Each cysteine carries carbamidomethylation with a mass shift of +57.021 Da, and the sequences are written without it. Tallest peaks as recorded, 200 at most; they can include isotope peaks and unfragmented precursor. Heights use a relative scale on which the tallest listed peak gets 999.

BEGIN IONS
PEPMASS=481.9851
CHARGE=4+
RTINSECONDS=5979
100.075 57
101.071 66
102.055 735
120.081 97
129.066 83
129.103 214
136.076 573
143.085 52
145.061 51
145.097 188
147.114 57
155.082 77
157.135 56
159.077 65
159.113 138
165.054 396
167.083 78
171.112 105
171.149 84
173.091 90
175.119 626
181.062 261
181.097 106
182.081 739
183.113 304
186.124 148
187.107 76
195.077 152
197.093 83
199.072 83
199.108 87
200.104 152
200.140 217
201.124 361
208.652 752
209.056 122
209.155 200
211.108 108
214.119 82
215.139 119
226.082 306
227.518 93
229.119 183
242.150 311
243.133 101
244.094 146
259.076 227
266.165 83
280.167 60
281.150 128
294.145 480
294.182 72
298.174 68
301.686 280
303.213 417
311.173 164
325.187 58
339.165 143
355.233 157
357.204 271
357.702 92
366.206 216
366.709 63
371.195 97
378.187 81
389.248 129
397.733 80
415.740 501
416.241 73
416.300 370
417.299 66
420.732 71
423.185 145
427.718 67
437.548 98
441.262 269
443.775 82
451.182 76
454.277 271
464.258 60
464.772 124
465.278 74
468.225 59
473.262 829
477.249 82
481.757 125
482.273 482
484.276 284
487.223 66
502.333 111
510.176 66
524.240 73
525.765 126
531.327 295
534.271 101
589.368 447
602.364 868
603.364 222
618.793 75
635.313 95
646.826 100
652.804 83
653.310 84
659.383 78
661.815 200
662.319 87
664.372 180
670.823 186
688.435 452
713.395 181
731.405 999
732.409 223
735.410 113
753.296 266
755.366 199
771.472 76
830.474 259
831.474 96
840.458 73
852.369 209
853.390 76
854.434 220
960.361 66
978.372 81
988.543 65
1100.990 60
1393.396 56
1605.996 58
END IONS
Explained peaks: 175.119 y1, 303.213 y2, 416.300 y3, 208.652 y3++, 531.327 y4, 266.165 y4++, 602.364 y5, 301.686 y5++, 755.366 y6, 378.187 y6++, 854.434 y7, 427.718 y7++, 477.249 y8++, 534.271 y9++, 670.823 y12++, 244.094 b2, 200.140 y3-NH3++, 525.765 y9-NH3++, 618.793 y11-NH3++, 661.815 y12-H2O++, 226.082 b2-H2O, 339.165 b3-H2O, 102.055 a1, 423.185 VVE(+23.96)A internal, 209.155 y3++ iso1, 417.299 y3 iso1, 603.364 y5 iso1, 662.319 y12-H2O++ iso1
Hits:
1. ENLEVSGENVVEADLKR with an aluminium ion in place of three protons (+23.958 Da) (unlocalised) - 90%
Source protein: Cytochrome b-c1 complex subunit 2, mitochondrial (QCR2, P07257)
Location: 183-199
Species: Saccharomyces cerevisiae
Measured neutral mass: 1923.911 Da

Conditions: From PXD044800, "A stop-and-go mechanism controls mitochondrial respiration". Organism of origin: Saccharomyces cerevisiae. Experimental condition: material: mitochondria. Digestion enzyme: trypsin. Run on Orbitrap Exploris 480.